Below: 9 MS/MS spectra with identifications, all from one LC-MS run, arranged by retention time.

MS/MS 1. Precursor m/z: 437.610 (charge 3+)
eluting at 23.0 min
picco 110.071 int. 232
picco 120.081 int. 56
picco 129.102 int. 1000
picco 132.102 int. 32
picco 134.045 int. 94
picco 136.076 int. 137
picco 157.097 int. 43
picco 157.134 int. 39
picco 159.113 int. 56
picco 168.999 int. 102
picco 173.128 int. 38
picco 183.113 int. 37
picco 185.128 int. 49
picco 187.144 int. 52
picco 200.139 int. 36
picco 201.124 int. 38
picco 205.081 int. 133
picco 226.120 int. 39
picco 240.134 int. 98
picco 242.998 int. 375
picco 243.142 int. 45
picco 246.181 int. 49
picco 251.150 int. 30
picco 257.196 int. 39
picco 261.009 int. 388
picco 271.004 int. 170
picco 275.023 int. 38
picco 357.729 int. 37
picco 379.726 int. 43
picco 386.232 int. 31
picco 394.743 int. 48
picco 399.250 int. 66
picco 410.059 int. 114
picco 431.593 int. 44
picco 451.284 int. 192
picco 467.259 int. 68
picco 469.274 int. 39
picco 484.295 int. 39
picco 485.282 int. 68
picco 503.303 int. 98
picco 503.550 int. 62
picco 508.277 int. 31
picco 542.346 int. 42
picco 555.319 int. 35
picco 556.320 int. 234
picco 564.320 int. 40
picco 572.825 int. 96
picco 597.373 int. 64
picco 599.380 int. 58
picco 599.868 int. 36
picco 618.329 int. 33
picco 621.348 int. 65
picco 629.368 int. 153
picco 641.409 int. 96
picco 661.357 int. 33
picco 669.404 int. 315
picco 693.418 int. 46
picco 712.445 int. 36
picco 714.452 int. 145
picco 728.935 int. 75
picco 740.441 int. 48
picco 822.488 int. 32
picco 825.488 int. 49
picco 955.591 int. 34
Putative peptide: INKLQPGSVKKV
Confidence: 0.90
Also possible: nothing close
Mods: none
Calculated monoisotopic mass: 1309.8082 Da
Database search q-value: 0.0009
Peaks accounted for: {"y7": 714.452, "b5": 597.373, "y11 2+": 599.380, "y2": 246.181, "y8-NH3": 825.488, "y10 2+": 542.346, "b9 2+": 469.274, "y7 2+": 357.729, "a2": 200.139, "y9": 955.591}

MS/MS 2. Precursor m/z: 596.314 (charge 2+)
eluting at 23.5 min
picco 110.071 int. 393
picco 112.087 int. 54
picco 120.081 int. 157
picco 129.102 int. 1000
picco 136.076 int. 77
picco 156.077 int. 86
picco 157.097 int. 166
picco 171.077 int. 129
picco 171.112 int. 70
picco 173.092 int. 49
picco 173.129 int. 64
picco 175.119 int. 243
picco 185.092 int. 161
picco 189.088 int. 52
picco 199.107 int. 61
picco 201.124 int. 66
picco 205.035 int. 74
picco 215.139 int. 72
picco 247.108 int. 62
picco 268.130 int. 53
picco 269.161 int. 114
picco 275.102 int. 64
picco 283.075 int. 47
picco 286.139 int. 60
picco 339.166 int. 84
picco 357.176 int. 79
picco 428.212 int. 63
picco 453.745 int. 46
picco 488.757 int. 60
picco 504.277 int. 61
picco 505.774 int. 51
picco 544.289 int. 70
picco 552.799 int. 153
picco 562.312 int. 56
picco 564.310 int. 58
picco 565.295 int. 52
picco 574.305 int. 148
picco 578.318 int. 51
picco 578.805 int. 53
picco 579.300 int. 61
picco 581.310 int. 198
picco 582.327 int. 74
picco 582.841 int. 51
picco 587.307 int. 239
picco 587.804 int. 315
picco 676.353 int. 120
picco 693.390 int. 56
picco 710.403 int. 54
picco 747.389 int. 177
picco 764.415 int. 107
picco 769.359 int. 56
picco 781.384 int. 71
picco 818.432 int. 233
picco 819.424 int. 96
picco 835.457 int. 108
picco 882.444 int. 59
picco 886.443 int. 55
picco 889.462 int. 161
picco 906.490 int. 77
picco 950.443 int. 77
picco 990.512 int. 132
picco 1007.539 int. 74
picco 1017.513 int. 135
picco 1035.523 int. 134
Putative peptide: SPTAAANFTRR
Confidence: 0.99
Also possible: nothing close
Mods: none
Calculated monoisotopic mass: 1190.6156 Da
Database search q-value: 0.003
Peaks accounted for: {"precursor-NH3 2+": 587.804, "y1": 175.119, "precursor-H2O 2+": 587.307, "y7-NH3": 818.432, "y6-NH3": 747.389, "a2": 157.097, "b2": 185.092, "y8-NH3": 889.462, "imm(F)": 120.081, "y10 2+": 552.799, "b10": 1017.513, "y9-NH3": 990.512, "y5-NH3": 676.353, "y7": 835.457, "y6": 764.415, "b4-H2O": 339.166, "b4": 357.176, "y8": 906.490, "y9": 1007.539, "PT-CO internal": 171.112, "y10-NH3 2+": 544.289, "b5": 428.212, "y9 2+": 504.277, "PT internal": 199.107, "b3": 286.139, "y4-NH3": 562.312, "imm(R-NH3)": 112.087, "b3-H2O": 268.130, "TA internal": 173.092, "y8 2+": 453.745}

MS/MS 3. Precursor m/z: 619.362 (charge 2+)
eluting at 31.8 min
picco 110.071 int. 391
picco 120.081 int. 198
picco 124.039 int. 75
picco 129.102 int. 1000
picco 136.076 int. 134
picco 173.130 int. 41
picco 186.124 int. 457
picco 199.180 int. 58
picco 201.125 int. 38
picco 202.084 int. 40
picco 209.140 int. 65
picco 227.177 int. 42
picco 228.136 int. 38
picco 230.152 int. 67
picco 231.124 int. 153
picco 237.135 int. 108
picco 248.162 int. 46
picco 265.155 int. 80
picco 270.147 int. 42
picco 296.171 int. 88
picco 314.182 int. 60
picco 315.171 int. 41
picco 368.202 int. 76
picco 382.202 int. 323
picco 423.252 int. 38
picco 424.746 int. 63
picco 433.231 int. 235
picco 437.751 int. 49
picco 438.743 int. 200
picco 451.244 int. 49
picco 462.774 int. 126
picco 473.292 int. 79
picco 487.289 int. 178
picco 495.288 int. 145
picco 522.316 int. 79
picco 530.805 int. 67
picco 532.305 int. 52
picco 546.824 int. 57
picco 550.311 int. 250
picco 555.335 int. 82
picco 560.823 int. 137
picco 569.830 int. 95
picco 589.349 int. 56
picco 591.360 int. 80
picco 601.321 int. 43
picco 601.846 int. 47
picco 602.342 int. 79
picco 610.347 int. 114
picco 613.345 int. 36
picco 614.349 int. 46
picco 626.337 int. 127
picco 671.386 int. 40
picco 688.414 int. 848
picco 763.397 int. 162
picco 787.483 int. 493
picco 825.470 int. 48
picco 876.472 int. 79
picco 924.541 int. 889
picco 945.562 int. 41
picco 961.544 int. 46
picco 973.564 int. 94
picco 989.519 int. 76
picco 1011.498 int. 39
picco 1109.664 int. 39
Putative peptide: GAGKHVPRAVFV
Confidence: 0.99
Also possible: nothing close
Mods: none
Calculated monoisotopic mass: 1236.7091 Da
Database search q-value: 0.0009
Peaks accounted for: {"y8": 924.541, "y6": 688.414, "y7": 787.483, "GK internal": 186.124, "imm(H)": 110.071, "b6": 550.311, "b5-H2O": 433.231, "imm(F)": 120.081, "b10 2+": 487.289, "b11 2+": 560.823, "y8 2+": 462.774, "HV internal": 237.135, "b10": 973.564, "b4-H2O": 296.171, "y10 2+": 555.335, "y2": 265.155, "y5": 591.360, "a6": 522.316, "HV-CO internal": 209.140, "b4": 314.182, "y10-NH3 2+": 546.824, "b6-H2O": 532.305, "b5": 451.244, "b9 2+": 437.751, "y6-NH3": 671.386, "y10": 1109.664}

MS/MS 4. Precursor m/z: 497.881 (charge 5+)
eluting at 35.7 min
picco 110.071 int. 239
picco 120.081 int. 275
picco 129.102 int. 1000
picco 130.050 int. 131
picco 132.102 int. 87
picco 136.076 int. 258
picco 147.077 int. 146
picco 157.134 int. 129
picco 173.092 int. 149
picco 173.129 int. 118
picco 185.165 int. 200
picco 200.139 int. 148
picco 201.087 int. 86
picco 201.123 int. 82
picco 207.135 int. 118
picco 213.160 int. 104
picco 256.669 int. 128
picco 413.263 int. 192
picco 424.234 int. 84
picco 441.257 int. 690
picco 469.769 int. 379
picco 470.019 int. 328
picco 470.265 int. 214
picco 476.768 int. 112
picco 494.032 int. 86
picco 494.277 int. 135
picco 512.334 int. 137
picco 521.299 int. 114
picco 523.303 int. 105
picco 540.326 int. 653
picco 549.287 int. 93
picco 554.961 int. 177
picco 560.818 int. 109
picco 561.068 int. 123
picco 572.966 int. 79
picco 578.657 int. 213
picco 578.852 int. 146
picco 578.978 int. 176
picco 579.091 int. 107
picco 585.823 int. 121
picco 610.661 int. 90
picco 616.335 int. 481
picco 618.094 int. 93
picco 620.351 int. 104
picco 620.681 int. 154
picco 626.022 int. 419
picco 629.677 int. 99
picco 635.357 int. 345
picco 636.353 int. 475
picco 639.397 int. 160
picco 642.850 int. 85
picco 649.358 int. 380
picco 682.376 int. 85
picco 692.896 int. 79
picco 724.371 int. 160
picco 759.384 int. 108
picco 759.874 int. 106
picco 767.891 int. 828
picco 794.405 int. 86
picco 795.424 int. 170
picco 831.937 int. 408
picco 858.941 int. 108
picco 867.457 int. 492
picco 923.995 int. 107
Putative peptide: QRGVVVLAKSYNEQRIRQNVQ
Confidence: 0.99
Also possible: nothing close
Mods: none
Calculated monoisotopic mass: 2484.3673 Da
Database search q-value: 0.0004
Peaks accounted for: {"y12 2+": 767.891, "b4": 441.257, "b5": 540.326, "y14 2+": 867.457, "y15 3+": 616.335, "y13 2+": 831.937, "y16 3+": 649.358, "imm(Y)": 136.076, "VL-CO internal": 185.165, "a4": 413.263, "y13 3+": 554.961, "y11 2+": 724.371, "b6": 639.397, "AK internal": 200.139, "y1": 147.077, "a5": 512.334, "precursor-H2O 5+": 494.277, "y1-NH3": 130.050, "y9 2+": 585.823, "y8 2+": 521.299, "y12-NH3 2+": 759.384, "y14-NH3 2+": 858.941, "y15 2+": 923.995, "b5-NH3": 523.303, "VL internal": 213.160, "y17 3+": 682.376, "b4-NH3": 424.234}

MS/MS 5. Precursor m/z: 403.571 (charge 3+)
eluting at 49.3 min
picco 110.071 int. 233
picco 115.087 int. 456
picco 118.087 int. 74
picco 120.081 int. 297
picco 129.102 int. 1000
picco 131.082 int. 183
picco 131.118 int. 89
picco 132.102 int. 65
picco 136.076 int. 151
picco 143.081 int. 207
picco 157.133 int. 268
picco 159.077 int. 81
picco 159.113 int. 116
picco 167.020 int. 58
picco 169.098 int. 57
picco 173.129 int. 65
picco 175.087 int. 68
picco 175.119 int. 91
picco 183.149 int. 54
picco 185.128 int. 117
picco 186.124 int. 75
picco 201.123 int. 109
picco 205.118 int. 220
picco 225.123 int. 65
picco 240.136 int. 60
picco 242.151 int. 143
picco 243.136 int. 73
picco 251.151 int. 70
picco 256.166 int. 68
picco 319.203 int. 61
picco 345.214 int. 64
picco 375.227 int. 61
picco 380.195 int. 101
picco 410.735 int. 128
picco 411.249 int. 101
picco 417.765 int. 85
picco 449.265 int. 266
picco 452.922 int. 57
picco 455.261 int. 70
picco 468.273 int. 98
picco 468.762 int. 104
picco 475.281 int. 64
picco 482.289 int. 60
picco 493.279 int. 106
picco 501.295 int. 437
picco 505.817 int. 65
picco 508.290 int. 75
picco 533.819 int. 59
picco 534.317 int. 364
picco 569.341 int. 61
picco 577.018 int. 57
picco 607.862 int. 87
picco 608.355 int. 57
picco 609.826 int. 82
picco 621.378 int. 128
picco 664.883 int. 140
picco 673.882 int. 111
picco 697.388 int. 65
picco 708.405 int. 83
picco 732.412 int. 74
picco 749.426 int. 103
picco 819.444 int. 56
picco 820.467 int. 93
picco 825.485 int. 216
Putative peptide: AALQKLEHLSV
Confidence: 0.99
Also possible: nothing close
Mods: none
Calculated monoisotopic mass: 1207.6925 Da
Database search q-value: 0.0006
Peaks accounted for: {"a2": 115.087, "imm(H)": 110.071, "y2": 205.118, "y7": 825.485, "b2": 143.081, "LEHL internal": 493.279, "y8-NH3 2+": 468.762, "LEH internal": 380.195, "y8-H2O 2+": 468.273, "KLEH internal": 508.290, "y1": 118.087, "y4": 455.261, "b3": 256.166, "y6": 697.388, "y10 2+": 569.341, "y9 2+": 533.819}

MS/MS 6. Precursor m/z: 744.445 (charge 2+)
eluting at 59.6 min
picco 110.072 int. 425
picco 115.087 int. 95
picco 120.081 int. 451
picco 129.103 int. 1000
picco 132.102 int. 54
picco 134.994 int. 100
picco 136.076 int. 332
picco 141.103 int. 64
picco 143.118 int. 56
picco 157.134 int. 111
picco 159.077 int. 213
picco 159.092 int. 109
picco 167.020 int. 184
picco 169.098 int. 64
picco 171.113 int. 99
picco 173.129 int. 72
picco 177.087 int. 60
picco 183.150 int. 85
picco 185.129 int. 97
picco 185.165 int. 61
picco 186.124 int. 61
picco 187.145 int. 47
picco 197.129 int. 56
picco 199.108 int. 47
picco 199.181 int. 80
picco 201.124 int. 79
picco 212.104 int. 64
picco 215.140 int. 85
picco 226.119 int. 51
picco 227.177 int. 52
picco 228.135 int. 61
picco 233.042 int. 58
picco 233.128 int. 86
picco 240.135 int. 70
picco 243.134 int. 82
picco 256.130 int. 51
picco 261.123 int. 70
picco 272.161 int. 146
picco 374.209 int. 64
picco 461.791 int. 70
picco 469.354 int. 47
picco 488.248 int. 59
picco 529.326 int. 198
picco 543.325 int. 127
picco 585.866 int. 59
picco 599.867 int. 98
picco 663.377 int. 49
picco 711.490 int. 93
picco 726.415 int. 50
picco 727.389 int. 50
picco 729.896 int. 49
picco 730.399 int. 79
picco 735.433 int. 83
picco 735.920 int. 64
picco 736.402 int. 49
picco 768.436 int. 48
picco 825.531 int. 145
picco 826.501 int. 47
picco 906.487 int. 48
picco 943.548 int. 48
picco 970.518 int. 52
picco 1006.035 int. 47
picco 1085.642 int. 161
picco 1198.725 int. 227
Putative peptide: KKVIEINPYLLGT
Confidence: 0.99
Also possible: nothing close
Mods: none
Calculated monoisotopic mass: 1486.8759 Da
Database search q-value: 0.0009
Peaks accounted for: {"imm(Y)": 136.076, "b10": 1198.725, "y2-H2O": 159.077, "b9": 1085.642, "y3-H2O": 272.161, "b7": 825.531, "b9 2+": 543.325, "b10 2+": 599.867, "b6": 711.490, "b8 2+": 461.791, "PYL internal": 374.209, "y2": 177.087, "y6": 663.377, "b4": 469.354}

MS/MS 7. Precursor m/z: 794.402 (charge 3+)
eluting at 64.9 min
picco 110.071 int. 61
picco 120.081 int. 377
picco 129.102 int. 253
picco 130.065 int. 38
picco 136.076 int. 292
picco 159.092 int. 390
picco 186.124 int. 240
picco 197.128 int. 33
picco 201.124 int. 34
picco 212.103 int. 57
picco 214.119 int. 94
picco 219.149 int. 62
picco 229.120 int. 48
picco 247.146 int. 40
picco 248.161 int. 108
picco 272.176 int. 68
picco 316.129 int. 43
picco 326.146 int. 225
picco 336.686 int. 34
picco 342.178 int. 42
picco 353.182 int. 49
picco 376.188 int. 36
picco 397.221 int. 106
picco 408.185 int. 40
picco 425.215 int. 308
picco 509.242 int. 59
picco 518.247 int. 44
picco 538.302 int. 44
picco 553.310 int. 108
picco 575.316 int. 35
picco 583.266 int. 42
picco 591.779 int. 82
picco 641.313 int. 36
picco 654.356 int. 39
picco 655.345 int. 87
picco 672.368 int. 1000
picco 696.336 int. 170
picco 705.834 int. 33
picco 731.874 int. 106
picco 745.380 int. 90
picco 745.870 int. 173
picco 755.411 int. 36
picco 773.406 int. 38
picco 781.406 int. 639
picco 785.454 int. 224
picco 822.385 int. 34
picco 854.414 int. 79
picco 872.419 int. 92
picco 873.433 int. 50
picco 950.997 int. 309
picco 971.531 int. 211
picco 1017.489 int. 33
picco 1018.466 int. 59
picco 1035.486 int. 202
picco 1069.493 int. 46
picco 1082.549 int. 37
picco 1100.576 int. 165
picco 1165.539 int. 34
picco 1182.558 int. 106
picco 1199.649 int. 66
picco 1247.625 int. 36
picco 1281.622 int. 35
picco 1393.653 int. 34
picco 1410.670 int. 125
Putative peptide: NVQNKNSSYFVEWIPNNVKT
Confidence: 0.99
Also possible: nothing close
Mods: none
Calculated monoisotopic mass: 2380.1812 Da
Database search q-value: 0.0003
Peaks accounted for: {"y6": 672.368, "imm(W)": 159.092, "imm(F)": 120.081, "PNNV internal": 425.215, "imm(Y)": 136.076, "a2": 186.124, "PNN internal": 326.146, "y7": 785.454, "y8": 971.531, "b9": 1035.486, "y9": 1100.576, "b12": 1410.670, "y2": 248.161, "PNNVK internal": 553.310, "b10": 1182.558, "WIP internal": 397.221, "b2": 214.119, "b8": 872.419, "y6-NH3": 655.345, "b10 2+": 591.779, "b8-H2O": 854.414, "y10": 1199.649, "FV-CO internal": 219.149, "b9-NH3": 1018.466, "b9-H2O 2+": 509.242, "PN internal": 212.103, "VE internal": 229.120, "b9 2+": 518.247, "EW internal": 316.129, "b10-NH3 2+": 583.266, "b3": 342.178, "FV internal": 247.146, "y6-H2O": 654.356, "b11 2+": 641.313, "FVE internal": 376.188, "y5": 575.316, "b11": 1281.622, "VE-CO internal": 201.124, "b12-NH3": 1393.653, "y6 2+": 336.686, "b10-NH3": 1165.539, "b12 2+": 705.834, "b9-H2O": 1017.489}

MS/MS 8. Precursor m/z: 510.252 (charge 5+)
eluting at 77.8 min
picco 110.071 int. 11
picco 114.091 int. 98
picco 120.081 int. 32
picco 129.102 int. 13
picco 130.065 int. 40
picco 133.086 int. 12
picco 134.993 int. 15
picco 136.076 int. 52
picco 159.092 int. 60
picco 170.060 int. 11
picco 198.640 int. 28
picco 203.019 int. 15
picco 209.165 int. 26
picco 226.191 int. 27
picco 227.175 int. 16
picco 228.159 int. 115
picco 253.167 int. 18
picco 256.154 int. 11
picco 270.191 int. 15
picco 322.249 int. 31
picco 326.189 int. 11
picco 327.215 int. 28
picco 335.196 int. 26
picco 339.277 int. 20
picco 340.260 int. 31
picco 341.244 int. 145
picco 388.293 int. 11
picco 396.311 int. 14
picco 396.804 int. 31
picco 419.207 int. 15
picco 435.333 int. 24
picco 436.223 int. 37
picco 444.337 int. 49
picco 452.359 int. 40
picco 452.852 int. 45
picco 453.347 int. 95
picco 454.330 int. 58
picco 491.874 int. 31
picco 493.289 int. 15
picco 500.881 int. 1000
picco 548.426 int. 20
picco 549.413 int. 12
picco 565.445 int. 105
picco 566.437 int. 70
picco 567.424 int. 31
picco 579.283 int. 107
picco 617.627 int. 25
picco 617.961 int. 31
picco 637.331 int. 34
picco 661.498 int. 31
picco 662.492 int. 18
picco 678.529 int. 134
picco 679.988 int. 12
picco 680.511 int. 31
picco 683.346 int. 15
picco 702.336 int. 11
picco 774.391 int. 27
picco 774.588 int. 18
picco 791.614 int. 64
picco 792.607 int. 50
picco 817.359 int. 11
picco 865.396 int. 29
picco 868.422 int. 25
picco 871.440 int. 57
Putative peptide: LRGPSWDPFRDWYPHSRLFD
Confidence: 0.90
Also possible: nothing close
Mods: none
Calculated monoisotopic mass: 2546.2244 Da
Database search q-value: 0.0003
Peaks accounted for: {"y13 3+": 579.283, "imm(W)": 159.092, "y7": 871.440, "imm(Y)": 136.076, "y7 2+": 436.223, "y5": 637.331, "imm(F)": 120.081, "y14 3+ isotope": 617.961, "b3": 327.215, "y6": 774.391, "y13 2+": 868.422, "y14 3+": 617.627, "b2-NH3": 253.167, "b5-H2O": 493.289, "b2": 270.191, "b5 2+": 256.154, "imm(H)": 110.071}

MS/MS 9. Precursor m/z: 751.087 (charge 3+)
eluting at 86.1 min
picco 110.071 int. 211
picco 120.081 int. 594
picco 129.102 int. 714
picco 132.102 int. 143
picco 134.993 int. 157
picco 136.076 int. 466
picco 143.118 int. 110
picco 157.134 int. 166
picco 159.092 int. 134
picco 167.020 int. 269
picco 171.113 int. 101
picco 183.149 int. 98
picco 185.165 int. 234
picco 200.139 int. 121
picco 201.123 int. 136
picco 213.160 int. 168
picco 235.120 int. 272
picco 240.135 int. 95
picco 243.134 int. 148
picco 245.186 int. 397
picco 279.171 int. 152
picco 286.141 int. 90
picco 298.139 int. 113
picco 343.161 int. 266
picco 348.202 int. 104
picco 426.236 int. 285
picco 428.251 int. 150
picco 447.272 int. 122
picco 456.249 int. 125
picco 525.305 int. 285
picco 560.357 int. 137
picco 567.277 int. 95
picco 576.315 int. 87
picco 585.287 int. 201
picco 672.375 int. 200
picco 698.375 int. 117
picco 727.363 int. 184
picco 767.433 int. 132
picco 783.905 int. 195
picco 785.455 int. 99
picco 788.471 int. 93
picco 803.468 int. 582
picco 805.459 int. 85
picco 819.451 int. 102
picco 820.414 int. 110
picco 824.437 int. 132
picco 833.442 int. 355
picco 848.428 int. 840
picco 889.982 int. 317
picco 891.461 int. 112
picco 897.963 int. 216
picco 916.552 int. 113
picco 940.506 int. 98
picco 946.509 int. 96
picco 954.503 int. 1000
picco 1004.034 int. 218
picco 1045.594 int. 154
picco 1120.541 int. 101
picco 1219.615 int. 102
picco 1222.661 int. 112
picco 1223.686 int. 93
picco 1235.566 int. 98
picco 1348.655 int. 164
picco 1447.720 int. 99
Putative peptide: VLPHILDTGAAGRNSYLEVLL
Confidence: 0.90
Also possible: nothing close
Mods: none
Calculated monoisotopic mass: 2250.2372 Da
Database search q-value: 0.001
Peaks accounted for: {"b18 2+": 954.503, "imm(Y)": 136.076, "y2": 245.186, "b16 2+": 833.442, "b17 2+": 889.982, "a2": 185.165, "b19 2+": 1004.034, "imm(H)": 110.071, "b2": 213.160, "y1": 132.102, "b5": 560.357, "b16-H2O 2+": 824.437, "b4": 447.272, "LPH internal": 348.202, "b7": 788.471, "PHILD internal": 576.315}

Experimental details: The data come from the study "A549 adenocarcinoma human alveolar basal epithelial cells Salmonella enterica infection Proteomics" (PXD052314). Species listed for the study: Escherichia coli and Homo sapiens. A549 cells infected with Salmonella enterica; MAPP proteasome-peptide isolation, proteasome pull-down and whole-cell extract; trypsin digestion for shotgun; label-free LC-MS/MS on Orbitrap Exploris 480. Experimental condition: strain: A549; material: cells. The peptides went into the measurement without being digested by a protease. Data were collected with HCD fragmentation on Orbitrap Exploris 480.